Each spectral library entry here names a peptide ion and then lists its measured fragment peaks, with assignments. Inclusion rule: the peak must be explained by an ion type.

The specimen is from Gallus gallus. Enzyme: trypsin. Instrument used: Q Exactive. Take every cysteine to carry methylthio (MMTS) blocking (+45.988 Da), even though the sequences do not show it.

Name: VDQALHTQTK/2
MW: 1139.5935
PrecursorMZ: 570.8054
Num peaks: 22
110.072 87 H immonium
147.110 60 y1
187.108 43 a2
215.105 47 b2
248.157 40 y2
343.157 52 b3
359.192 24 y3-17
414.200 31 b4
454.750 43 y8-18^2+
455.245 97 y8-17^2+
463.755 29 y8^2+
477.268 55 y4
512.755 41 y9-17^2+
521.272 69 y9^2+
596.319 26 y5-18
614.326 100 y5
727.412 74 y6
780.422 19 y7-18
798.448 85 y7
909.482 28 y8-17
926.499 28 y8
1041.531 43 y9
Confidence in the match: firm, 99%

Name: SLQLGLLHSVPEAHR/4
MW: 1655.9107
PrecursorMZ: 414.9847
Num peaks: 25
101.071 13 Q immonium
110.072 50 H immonium
143.118 7 internal-LG-28
156.594 4 y2^2+
171.112 6 internal-LG
173.129 100 a2
175.118 25 y1
192.111 4 y3^2+
197.129 15 internal-VP
201.122 9 b2
214.153 6 internal-LQ-28
242.150 3 internal-LQ
251.150 9 internal-LH
295.151 2 y2-17
305.158 18 y5^2+
312.177 5 y2
383.216 19 y3
457.732 4 y8-18^2+
466.739 9 y8^2+
512.258 13 y4
592.284 4 y5-17
609.311 46 y5
708.377 5 y6
795.411 19 y7
932.468 5 y8
Confidence in the match: firm, 99%